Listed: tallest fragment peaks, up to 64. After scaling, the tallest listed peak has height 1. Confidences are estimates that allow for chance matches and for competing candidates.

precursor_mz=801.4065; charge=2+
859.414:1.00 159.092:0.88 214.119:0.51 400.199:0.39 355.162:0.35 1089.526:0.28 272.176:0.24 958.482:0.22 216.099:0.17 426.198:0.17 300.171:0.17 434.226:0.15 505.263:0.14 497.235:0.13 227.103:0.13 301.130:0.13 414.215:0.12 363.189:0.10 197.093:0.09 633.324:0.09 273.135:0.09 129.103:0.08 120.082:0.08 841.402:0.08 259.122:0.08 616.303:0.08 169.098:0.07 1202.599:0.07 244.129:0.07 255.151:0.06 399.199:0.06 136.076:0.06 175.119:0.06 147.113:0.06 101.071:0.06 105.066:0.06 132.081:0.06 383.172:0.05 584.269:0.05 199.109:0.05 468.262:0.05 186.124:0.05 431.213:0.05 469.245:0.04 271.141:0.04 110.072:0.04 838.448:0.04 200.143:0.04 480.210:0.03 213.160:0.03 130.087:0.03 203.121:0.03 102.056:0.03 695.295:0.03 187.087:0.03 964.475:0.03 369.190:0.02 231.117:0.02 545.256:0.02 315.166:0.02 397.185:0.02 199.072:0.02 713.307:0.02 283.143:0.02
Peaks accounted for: y1 147.113 | y3 363.189 | y4 434.226 | y5 505.263 | y6 633.324 | y8 859.414 | y9 958.482 | y10 1089.526 | b2 214.119 | b3 400.199 | y1-H2O 129.103 | y1-NH3 130.087 | y8-H2O 841.402 | b2-NH3 197.093 | b3-NH3 383.172 | a2 186.124 | int. PE-CO 199.109 | int. MV-CO 203.121 | int. PE 227.103 | int. MV 231.117 | int. QAA 271.141 | int. WI-CO 272.176 | int. NW-CO 273.135 | int. WI 300.171 | int. NW 301.130 | int. PEQ 355.162 | int. NWI 414.215 | int. PEQA 426.198 | int. WIM 431.213 | int. PEQAA 497.235 | int. NWIM 545.256 | int. PEQAAS 584.269 | imm Q 101.071 | imm E 102.056 | imm W 159.092
First choice: VNWIMVPEQAASEK
Estimated probability: 0.99
Molecular formula: C71H112N18O22S
Monoisotopic mass: 1600.7919 Da
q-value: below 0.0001
Protein match: Extracellular solute-binding protein (HMPREF9195_01129, A0AA87NQK7)
Order not shown by the fragments: V1-N2, P7-E8, S12-E13

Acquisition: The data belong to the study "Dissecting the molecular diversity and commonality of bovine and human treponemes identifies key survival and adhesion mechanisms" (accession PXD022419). Sample conditions: material: cell pellet. Enzyme used for proteolysis: trypsin. The peptides were measured on Q Exactive.